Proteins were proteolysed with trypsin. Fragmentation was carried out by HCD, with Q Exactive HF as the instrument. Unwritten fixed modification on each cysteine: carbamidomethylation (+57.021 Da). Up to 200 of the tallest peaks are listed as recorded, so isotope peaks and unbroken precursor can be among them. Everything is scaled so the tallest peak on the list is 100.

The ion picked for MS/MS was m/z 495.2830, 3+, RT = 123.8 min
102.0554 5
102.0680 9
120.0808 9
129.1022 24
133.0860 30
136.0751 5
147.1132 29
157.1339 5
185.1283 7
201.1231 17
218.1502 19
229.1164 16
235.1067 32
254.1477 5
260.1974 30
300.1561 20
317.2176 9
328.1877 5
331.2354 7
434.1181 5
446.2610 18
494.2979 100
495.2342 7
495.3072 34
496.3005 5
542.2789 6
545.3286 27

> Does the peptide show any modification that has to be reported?
No, none.

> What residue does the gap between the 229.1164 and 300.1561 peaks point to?
The match is alanine (A): gap 71.0397, residue mass 71.0371.

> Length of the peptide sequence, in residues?
Residues: 14.

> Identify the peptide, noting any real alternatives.
* VEALEVANLVEVAK (99%)

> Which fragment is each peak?
147.1132 [y1], 545.3286 [y5], 129.1022 [y1-H2O], 300.1561 [b3], 218.1502 [y2], 446.2610 [y4], 201.1231 [a2], 229.1164 [b2], 317.2176 [y3], 185.1283 [internal-AL], 542.2789 [b5], 328.1877 [internal-VEV], 157.1339 [internal-AL-CO], 102.0554 [imm(E)]

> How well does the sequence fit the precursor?
Error in ppm: -1.5 (calculated m/z 495.2837).

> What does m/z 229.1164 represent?
That's b2 at m/z 229.1164, in other words the first 2 residues (VE), charge 1+.

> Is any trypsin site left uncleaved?
None present.

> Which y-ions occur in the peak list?
y1, y2, y3, y4 and y5.